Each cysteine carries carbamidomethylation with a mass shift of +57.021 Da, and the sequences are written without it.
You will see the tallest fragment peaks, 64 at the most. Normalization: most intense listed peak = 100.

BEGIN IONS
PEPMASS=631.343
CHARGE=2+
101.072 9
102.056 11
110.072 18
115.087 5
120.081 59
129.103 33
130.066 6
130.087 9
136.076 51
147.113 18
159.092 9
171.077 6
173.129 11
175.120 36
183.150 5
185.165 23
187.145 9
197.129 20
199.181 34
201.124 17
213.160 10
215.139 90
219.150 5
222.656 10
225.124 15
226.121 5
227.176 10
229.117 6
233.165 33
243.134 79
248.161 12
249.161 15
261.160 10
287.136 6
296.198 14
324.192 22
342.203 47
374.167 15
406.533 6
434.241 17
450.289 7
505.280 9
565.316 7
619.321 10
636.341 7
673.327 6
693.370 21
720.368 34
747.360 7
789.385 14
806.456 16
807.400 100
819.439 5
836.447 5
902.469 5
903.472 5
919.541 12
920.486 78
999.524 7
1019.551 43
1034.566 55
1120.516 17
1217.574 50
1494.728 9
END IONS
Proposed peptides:
1. ELVLSTNAWTK | near certain
Explained intensity: 55% | Backbone bonds with an ion: 9 of 10 | Source protein: START domain-containing protein 10 (Tb03.27C5.510, Q57ZK9) | Protein positions: 28-38 | Order not fixed by the main ion series: E1-L2
Assignments: y1 at 147.113, y2 at 248.161, y3 at 434.241, y4 at 505.280, y5 at 619.321, y6 at 720.368, y7 at 807.400, y8 at 920.486, y9 at 1019.551, b2 at 243.134, b3 at 342.203, y1-18 at 129.103, y1-17 at 130.087, y7-18 at 789.385, y8-18 at 902.469, b2-18 at 225.124, b3-18 at 324.192, a1 at 102.056, a2 at 215.139, internal LS-28 at 173.129, internal LV-28 at 185.165, internal LS at 201.124, internal LV at 213.160, internal TNA at 287.136, internal STNA at 374.167, imm. W at 159.092, y8-18 isotope at 903.472

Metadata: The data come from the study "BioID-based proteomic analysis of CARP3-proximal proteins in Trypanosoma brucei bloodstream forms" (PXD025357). Source organism: Trypanosoma brucei. Sample conditions: material: cells; time: bloodstream form. The protein sample was treated with trypsin for digestion. Measured on Q Exactive. The peak lists were processed by MaxQuant, which moves fragments of known charge to their 1+ m/z.